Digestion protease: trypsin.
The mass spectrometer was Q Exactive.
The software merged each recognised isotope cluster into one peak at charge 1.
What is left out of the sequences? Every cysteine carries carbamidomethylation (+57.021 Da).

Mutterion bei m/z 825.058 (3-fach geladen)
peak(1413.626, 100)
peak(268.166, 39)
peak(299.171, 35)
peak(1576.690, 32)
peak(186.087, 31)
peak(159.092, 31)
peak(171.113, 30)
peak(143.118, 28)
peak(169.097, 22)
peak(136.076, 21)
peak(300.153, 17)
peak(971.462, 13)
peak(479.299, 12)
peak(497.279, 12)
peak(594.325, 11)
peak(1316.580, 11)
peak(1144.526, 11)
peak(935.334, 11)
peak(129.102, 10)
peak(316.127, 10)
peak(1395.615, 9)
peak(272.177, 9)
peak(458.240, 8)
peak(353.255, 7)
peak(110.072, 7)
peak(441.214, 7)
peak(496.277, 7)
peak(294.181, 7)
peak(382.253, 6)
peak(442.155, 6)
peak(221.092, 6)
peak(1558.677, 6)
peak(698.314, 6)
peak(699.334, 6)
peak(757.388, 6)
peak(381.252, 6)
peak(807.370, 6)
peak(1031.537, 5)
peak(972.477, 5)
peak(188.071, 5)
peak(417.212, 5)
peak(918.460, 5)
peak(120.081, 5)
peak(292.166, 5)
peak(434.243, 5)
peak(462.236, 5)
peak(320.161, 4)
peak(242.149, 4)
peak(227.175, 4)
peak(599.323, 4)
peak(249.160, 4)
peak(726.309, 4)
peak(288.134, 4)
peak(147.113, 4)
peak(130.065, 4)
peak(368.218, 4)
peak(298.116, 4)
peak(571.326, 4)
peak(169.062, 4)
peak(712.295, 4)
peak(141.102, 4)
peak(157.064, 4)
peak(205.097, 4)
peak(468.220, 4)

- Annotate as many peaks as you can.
  y_1+ +K = 147.113, y_2+ +F = 294.181, y_4+ +GK = 479.299, y_5+ +N[Deamidated] = 594.325, y_6+ +Y = 757.388, y_8+ +TN = 972.477, y_10+ +GD = 1144.526, y_12+ +GD = 1316.580, y_13+ +P = 1413.626, y_14+ +Y = 1576.690, b_2+ +GL = 171.113, b_3+ +E = 300.153, b_5+ +WI = 599.323, y_1-H2O+ = 129.102, y_13-H2O+ = 1395.615, y_13-H2O++ = 698.314, y_14-H2O+ = 1558.677, b_4-H2O+ = 468.220, a_2+ = 143.118, a_5+ = 571.326, int GQ = 186.087, int QI = 242.149, int EW-CO = 288.134, int EW-H2O = 298.116, int IGQ = 299.171, int EW = 316.127, int PGDGD = 442.155, int GQIY = 462.236, immonium F = 120.081, immonium Y = 136.076, immonium W = 159.092

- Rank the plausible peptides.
    GLEWIGQIYPGDGDTNYN[Deamidated]GKFK, 0.99

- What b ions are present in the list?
  b2, b3 and b5.